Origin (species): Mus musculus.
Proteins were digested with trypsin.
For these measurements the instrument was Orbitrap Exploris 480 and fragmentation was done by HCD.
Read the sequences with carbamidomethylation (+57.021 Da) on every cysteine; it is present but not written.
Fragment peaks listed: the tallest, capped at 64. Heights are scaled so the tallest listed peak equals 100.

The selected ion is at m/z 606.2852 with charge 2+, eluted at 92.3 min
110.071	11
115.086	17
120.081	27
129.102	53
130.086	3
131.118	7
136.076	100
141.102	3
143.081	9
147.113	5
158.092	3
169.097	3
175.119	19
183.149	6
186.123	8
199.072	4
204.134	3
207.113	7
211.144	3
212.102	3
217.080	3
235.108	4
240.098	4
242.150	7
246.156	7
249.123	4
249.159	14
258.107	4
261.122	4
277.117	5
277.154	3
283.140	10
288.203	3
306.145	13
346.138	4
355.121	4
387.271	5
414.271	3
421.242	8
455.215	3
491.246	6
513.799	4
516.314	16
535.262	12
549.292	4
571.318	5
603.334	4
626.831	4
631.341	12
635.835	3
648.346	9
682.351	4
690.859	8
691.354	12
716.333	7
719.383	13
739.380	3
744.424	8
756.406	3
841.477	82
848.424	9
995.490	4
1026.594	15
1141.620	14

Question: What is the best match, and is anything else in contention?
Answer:
- ESFEAISSWR: secure, 99%

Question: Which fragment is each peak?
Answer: immonium F at 120.081; y1-NH3 at 158.092; y1 at 175.119; b2-H2O at 199.072; b2 at 217.080; b3-H2O at 346.138; y4 at 535.262; y5 at 648.346; y6 at 719.383; y7 at 848.424; y8 at 995.490

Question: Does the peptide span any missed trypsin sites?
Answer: Count: 0.